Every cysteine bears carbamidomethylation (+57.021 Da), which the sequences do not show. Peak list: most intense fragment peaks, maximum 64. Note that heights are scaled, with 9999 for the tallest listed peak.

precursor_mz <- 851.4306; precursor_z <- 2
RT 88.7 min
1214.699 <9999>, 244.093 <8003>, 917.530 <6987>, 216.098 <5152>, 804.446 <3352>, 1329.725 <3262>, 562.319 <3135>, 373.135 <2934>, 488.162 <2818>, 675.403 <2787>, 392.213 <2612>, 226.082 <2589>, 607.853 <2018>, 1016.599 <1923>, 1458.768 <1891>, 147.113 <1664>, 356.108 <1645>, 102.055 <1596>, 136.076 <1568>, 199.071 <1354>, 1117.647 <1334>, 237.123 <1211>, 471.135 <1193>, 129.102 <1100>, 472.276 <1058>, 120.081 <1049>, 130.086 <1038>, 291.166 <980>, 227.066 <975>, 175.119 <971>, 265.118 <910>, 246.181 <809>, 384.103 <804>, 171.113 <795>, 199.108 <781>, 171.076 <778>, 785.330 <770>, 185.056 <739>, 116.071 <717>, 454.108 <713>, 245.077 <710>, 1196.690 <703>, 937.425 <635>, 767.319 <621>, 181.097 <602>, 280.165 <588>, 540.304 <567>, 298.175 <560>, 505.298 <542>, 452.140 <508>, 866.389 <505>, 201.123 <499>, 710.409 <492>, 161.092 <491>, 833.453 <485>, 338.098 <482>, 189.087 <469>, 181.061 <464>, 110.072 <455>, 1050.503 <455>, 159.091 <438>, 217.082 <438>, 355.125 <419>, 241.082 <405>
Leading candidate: NEEDPTVLELGITGSK, probability 0.99
PTMs: none
Mass error: -0.1 ppm
Intensity explained: 81%
Backbone bonds with an ion: 13 of 15
Protein match: Serum paraoxonase/arylesterase 1 (PON1, P27169)
Species: Homo sapiens
Ions assigned: E immonium (102.055) | y1-H2O (129.102) | y1-NH3 (130.086) | y1 (147.113) | internal LG (171.113) | internal PT-H2O (181.097) | internal PT (199.108) | internal TV (201.123) | a2 (216.098) | internal ED-CO (217.082) | b2-H2O (226.082) | b2-NH3 (227.066) | b2 (244.093) | internal ED (245.077) | internal PTV-H2O (280.165) | y3 (291.166) | internal PTV (298.175) | b3-H2O (355.125) | b3-NH3 (356.108) | b3 (373.135) | y4 (392.213) | b4-NH3 (471.135) | b4 (488.162) | y5 (505.298) | internal PTVLE (540.304) | y6 (562.319) | y12^2 (607.853) | y7 (675.403) | b7-H2O (767.319) | b7 (785.330) | y8 (804.446) | y9 (917.530) | y10 (1016.599) | y11 (1117.647) | y12-H2O (1196.690) | y12 (1214.699) | y13 (1329.725) | y14 (1458.768)

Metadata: Organism: Homo sapiens. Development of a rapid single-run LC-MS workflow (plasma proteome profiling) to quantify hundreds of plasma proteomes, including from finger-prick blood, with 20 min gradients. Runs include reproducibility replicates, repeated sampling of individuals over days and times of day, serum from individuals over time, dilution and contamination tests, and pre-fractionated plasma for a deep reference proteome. Fragmentation: HCD.